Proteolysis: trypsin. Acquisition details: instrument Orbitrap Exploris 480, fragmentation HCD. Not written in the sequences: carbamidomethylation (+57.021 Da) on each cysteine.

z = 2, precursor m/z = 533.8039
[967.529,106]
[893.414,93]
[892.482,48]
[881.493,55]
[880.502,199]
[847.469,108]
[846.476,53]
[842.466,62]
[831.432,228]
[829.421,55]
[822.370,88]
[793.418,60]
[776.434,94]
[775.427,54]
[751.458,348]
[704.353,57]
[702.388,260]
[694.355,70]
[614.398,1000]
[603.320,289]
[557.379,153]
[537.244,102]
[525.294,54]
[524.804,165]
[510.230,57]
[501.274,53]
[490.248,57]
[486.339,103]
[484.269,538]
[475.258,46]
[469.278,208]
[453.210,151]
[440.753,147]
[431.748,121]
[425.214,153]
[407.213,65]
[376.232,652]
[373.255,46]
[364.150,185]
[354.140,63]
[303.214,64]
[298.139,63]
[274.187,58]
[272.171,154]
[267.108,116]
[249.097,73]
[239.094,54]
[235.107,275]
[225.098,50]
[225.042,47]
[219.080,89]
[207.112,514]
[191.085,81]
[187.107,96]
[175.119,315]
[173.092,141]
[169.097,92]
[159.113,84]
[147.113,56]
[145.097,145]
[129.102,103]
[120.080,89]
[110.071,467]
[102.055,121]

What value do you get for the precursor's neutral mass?
Taking the proton mass 1.00728 off the m/z and then multiplying by 2 gives 1065.593 Da.

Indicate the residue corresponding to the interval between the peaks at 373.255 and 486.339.
The gap comes to 113.084. The residue that fits is leucine or isoleucine (L/I), residue mass 113.084.

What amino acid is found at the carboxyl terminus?
R, that is, arginine.

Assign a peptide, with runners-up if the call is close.
VSEHGALVVR (99%)

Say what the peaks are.
mz,ion
175.12,y1 +R
274.19,y2 +V
373.26,y3 +V
486.34,y4 +L
557.38,y5 +A
614.40,y6 +G
751.46,y7 +H
376.23,y7++
880.50,y8 +E
440.75,y8++
967.53,y9 +S
484.27,y9++
187.11,b2 +VS
453.21,b4 +EH
510.23,b5 +G
694.36,b7 +AL
793.42,b8 +V
892.48,b9 +V
431.75,y8-H2O++
169.10,b2-H2O
298.14,b3-H2O
159.11,a2
425.21,a4
525.29,p-NH3++
249.10,EH-H2O internal
267.11,EH internal
354.14,SEH internal
102.06,E immonium
110.07,H immonium